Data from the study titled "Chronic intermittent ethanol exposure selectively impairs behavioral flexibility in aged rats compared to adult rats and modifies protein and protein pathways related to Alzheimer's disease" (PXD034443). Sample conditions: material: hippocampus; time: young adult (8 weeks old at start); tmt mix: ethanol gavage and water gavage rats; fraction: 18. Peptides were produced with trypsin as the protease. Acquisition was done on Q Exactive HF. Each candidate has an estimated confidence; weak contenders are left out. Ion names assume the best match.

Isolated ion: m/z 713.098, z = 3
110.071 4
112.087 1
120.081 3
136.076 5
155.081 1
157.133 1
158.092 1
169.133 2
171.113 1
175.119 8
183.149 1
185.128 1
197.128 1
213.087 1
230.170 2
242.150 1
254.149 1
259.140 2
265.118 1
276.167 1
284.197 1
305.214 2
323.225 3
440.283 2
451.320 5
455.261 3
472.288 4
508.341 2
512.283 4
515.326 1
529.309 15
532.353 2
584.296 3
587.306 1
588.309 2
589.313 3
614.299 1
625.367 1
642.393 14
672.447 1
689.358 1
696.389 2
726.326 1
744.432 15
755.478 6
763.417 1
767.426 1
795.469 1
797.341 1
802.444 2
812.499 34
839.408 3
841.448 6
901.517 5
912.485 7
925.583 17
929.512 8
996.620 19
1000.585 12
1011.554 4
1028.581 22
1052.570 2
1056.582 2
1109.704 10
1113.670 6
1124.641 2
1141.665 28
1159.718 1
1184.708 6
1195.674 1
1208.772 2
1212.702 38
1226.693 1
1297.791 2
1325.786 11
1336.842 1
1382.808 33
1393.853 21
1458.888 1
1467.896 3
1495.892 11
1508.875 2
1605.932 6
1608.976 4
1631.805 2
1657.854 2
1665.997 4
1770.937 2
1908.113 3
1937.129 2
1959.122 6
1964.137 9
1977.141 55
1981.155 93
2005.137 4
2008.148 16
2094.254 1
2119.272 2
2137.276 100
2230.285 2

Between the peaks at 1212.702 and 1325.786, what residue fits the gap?
Difference 113.084, in line with leucine or isoleucine (L/I) (residue mass 113.084).

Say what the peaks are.
175.119 (y(1) +R), 276.167 (y(2) +T), 472.288 (y(4) +PV), 529.309 (y(5) +G), 642.393 (y(6) +L), 755.478 (y(7) +L), 812.499 (y(8) +G), 925.583 (y(9) +L), 996.620 (y(10) +A), 1109.704 (y(11) +L), 1208.772 (y(12) +V), 1336.842 (y(14) +GA), 1393.853 (y(15) +G), 1508.875 (y(16) +D), 1605.932 (y(17) +P), 532.353 (b(2) +(tmtpro)-AR), 744.432 (b(4) +PD), 929.512 (b(7) +GGA), 1028.581 (b(8) +V), 1141.665 (b(9) +L), 1212.702 (b(10) +A), 1325.786 (b(11) +L), 1382.808 (b(12) +G), 1495.892 (b(13) +L), 1608.976 (b(14) +L), 1665.997 (b(15) +G), 158.092 (y(1)-NH3), 259.140 (y(2)-NH3), 455.261 (y(4)-NH3), 512.283 (y(5)-NH3), 625.367 (y(6)-NH3), 795.469 (y(8)-NH3), 515.326 (b(2)-NH3), 841.448 (b(6)-NH3), 912.485 (b(7)-NH3), 1011.554 (b(8)-NH3), 1124.641 (b(9)-NH3), 1195.674 (b(10)-NH3), 901.517 (a(7)), 1000.585 (a(8)), 1113.670 (a(9)), 1184.708 (a(10)), 1297.791 (a(11)), 1467.896 (a(13)), 2137.276 (parent), 155.081 (int. GP), 157.133 (int. LA-CO), 169.133 (int. PV-CO), 171.113 (int. AV), 185.128 (int. LA), 197.128 (int. PV), 213.087 (int. PD), 242.150 (int. ALG), 254.149 (int. GPV), 284.197 (int. AVL), 112.087 (immonium R-NH3), 305.214 (intact tag)

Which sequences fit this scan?
  (tmtpro)-ARPDGGAVLALGLLGPVTR [confident]

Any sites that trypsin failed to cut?
Zero missed sites.